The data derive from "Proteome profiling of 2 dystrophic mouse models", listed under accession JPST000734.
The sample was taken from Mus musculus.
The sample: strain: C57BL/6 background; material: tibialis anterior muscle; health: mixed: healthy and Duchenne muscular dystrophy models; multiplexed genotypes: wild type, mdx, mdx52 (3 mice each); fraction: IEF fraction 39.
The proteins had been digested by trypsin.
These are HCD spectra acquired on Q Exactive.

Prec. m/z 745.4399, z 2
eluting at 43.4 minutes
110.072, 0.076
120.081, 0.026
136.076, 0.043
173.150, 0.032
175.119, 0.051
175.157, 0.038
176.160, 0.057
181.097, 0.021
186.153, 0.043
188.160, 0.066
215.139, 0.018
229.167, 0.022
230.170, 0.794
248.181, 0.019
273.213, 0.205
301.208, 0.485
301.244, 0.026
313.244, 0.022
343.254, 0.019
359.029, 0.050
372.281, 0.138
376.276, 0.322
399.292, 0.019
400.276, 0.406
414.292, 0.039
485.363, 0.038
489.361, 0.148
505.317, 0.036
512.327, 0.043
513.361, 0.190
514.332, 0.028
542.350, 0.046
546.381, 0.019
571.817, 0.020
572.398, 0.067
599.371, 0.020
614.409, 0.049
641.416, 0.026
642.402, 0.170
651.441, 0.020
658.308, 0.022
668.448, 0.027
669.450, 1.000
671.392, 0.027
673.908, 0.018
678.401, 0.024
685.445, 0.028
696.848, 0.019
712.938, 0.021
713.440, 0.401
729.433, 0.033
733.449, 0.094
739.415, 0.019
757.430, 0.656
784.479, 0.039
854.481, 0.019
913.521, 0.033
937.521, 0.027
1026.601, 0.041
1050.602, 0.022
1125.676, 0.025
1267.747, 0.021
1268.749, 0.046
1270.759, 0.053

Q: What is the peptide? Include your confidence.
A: [TMT6plex]-AVLEDPM[Oxidation]LK[TMT6plex]
ID confidence: very strong
Next best: none

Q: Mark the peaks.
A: 230.170 tag ion; 273.213 a1; 301.208 b1; 372.281 a2; 376.276 y1; 400.276 b2; 485.363 a3; 489.361 y2; 513.361 b3; 572.398 y3-CH4SO; 614.409 a4; 642.402 b4; 669.450 y4-CH4SO; 713.440 precursor-CH4SO(2+); 729.433 a5; 733.449 y4; 739.415 b5-H2O; 757.430 b5; 784.479 y5-CH4SO; 854.481 b6; 913.521 y6-CH4SO; 937.521 b7-CH4SO; 1026.601 y7-CH4SO; 1050.602 b8-CH4SO; 1125.676 y8-CH4SO

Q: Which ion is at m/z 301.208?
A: The peak at m/z 301.208 comes from b1, that is, the first residue (A), charge 1+.